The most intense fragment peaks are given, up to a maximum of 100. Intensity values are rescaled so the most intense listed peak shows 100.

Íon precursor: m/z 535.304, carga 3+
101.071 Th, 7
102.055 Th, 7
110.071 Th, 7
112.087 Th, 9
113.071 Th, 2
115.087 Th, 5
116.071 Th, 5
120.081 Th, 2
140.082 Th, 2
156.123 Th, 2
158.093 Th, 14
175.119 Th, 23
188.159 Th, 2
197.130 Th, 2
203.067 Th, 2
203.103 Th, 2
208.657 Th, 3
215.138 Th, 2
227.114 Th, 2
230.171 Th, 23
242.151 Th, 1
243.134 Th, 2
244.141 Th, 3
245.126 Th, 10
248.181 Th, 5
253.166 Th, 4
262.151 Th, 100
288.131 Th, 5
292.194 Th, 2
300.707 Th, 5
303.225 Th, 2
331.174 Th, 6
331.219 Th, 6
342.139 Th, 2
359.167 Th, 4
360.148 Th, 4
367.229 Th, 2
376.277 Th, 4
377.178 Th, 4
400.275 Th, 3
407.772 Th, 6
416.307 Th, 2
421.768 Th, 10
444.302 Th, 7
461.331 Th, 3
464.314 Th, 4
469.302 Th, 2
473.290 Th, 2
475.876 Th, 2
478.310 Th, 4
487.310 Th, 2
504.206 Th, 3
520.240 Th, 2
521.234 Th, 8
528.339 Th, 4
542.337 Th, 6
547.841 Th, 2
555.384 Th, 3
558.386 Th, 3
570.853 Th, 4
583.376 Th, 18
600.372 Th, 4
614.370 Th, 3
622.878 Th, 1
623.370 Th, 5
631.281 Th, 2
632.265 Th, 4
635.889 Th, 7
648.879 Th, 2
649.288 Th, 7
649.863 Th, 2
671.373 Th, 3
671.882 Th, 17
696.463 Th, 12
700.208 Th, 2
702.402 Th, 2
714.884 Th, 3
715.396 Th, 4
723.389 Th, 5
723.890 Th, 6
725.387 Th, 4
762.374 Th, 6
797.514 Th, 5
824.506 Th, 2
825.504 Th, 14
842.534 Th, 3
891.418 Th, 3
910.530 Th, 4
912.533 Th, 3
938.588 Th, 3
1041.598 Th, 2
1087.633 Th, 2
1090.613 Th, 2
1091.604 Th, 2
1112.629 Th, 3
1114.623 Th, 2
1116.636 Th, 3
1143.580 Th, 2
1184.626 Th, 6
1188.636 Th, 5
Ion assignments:
  175.119 y1
  262.151 y2
  377.178 y3
  521.234 y5
  649.288 y6
  762.374 y7
  891.418 y8
  331.219 b1
  444.302 b2
  300.707 b3^2+
  842.534 b5
  421.768 b5^2+
  478.310 b6^2+
  542.337 b7^2+
  570.853 b8^2+
  614.370 b9^2+
  671.882 b10^2+
  715.396 b11^2+
  158.093 y1-17
  244.141 y2-18
  245.126 y2-17
  359.167 y3-18
  360.148 y3-17
  504.206 y5-17
  631.281 y6-18
  632.265 y6-17
  1143.580 y10-17
  583.376 b3-17
  292.194 b3-17^2+
  696.463 b4-17
  825.504 b5-17
  938.588 b6-17
  469.302 b6-18^2+
  303.225 a1
  416.307 a2
  203.067 int SN(deam)
  215.138 int LE-28
  242.151 int LQ
  243.134 int LE
  101.071 Q immonium
  102.055 E immonium
  112.087 R-17 immonium
  230.171 cleaved tag
Proposed peptides: {"(tmt)-TIRLELQGSN(deam)SR": "99%"}
Molecular formula: C64[13C]4H119N20[15N]O23
Theoretical neutral mass: 1602.8892 Da
Explained intensity: 67%
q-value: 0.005
Protein: Nucleolin (Ncl, P09405)
Protein positions: 553-564
Protein's organism: Mus musculus

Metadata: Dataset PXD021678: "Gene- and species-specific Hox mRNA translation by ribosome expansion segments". Origin (species): Mus musculus. Sample conditions: strain: C3H/10T1/2; material: cell lysate; extract: 4xS1m aptamer RNA pulldown, RNase A eluate. Proteins were subjected to digestion with trypsin. Mass spectrometer: LTQ Orbitrap Elite. Fragmentation method: HCD.